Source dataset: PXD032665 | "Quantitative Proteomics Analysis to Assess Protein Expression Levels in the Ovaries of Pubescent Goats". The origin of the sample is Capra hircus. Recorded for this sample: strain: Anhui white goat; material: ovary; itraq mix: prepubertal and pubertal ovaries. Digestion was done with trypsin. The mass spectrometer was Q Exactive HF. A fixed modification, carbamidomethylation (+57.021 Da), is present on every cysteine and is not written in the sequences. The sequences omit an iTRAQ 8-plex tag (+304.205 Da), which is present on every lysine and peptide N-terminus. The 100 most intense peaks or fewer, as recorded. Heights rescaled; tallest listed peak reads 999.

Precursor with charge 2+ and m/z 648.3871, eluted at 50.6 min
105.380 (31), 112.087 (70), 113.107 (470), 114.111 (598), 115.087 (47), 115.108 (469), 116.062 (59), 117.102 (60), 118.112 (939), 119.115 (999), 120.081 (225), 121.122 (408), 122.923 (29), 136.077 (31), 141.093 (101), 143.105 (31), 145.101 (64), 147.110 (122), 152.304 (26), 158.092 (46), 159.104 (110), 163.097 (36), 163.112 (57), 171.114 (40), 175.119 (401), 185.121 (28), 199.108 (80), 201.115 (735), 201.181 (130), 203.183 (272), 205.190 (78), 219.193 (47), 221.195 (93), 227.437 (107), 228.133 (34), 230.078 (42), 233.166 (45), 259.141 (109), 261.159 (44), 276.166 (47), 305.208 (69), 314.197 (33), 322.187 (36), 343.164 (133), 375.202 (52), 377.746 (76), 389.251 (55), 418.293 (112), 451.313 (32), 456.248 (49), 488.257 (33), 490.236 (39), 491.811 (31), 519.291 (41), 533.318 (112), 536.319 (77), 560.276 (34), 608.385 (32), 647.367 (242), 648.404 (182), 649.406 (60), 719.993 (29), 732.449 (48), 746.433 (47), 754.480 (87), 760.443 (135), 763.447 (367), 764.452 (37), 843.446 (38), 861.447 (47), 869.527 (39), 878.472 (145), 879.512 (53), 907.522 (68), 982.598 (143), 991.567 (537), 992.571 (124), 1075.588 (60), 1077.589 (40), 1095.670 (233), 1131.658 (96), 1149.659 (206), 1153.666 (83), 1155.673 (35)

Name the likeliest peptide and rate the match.
LDNIFLTR, probability 0.99

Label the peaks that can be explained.
112.087  imm(R-NH3)
113.107  reporter ion
114.111  reporter ion
115.108  reporter ion
117.102  reporter ion
118.112  reporter ion
119.115  reporter ion
121.122  reporter ion
158.092  y1-NH3
175.119  y1
259.141  y2-NH3
276.166  y2
343.164  int. DNI
375.202  int. NIF
389.251  y3
418.293  b1
519.291  y4-NH3
533.318  b2
536.319  y4
763.447  y6
764.452  y6 isotope
861.447  y7-NH3
878.472  y7
907.522  b5

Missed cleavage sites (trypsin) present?
Count: 0.

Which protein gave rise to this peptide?
Zinc phosphodiesterase ELAC protein 2 (ELAC2, A0A452G5W7), residues 101 to 108.

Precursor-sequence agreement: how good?
Referenced to the computed m/z of 648.3849, the error is +3.4 ppm.

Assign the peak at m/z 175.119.
The peak at m/z 175.119 is assigned to y1, which represents the last residue (R), charge 1+.